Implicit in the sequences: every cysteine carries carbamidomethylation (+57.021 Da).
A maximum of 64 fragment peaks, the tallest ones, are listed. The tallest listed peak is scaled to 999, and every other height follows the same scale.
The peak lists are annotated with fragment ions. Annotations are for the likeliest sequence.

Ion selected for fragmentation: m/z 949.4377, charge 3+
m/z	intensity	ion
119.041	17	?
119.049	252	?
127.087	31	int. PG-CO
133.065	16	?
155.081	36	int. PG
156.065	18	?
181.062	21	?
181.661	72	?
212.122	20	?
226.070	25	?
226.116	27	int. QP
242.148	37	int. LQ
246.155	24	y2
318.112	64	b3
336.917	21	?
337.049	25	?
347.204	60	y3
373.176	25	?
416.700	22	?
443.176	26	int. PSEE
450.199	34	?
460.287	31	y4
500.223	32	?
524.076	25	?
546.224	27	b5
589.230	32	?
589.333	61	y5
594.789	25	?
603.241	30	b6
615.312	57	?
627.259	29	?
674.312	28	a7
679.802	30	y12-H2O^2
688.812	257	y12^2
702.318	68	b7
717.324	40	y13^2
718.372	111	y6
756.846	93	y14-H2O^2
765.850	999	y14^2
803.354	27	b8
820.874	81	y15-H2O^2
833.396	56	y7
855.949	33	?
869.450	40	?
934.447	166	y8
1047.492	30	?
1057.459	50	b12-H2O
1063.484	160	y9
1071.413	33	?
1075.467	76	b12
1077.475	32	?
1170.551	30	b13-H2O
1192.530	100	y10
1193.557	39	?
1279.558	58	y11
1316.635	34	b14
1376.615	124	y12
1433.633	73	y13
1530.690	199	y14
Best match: MADIDGVTGSAGLQPGPSEETDEELTAR
Confidence in the match: confident
Modified residues: none
Monoisotopic mass: 2845.2924 Da
Error: -0.4 ppm
Protein match: ECF RNA polymerase sigma factor SigH (sigH, P9WGH9)

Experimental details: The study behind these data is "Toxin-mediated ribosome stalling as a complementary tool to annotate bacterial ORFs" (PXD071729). Sampled organism(s): Mycobacterium tuberculosis H37Rv. The digest was prepared with trypsin. The instrument was Orbitrap Eclipse.